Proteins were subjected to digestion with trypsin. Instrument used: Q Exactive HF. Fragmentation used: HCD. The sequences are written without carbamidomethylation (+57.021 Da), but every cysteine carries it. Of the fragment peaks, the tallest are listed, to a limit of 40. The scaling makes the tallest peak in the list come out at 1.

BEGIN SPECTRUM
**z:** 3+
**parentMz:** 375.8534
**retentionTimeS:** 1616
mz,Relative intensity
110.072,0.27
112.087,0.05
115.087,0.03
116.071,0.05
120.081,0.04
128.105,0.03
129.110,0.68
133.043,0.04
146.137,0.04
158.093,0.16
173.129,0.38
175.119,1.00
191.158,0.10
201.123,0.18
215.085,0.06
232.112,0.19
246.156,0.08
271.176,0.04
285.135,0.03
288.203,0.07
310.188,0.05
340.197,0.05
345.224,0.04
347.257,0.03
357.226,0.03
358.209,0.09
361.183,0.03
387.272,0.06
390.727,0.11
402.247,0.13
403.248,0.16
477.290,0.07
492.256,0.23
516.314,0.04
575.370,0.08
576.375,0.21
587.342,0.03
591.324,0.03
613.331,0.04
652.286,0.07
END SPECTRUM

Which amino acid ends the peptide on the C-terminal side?
Arginine, i.e. R.

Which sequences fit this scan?
HFLETHDAR [0.95]

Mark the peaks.
immonium H at 110.07 | immonium R-NH3 at 112.09 | immonium F at 120.08 | y1-NH3 at 158.09 | y1 at 175.12 | y2 at 246.16 | b2 at 285.14 | y3 at 361.18

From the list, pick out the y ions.
y1, y2 and y3.